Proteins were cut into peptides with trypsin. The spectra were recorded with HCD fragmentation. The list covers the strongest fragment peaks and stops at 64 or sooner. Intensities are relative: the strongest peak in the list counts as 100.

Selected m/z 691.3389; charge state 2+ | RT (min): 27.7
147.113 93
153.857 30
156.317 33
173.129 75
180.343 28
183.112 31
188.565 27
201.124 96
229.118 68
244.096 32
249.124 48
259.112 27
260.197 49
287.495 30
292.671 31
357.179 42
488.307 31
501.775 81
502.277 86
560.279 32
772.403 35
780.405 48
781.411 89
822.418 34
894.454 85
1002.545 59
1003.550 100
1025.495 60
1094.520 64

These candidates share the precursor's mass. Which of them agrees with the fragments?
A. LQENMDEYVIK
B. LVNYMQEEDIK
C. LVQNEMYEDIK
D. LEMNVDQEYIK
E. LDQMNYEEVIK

E, peptide LDQMNYEEVIK. Number of matched b and y ions: 2 for A, 2 for B, 2 for C, 3 for D and 8 for E.

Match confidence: 99%
Annotation: 201.124 (a2), 147.113 (y1), 894.454 (y7), 229.118 (b2), 1025.495 (y8), 260.197 (y2), 780.405 (y6), 357.179 (b3), 488.307 (y4)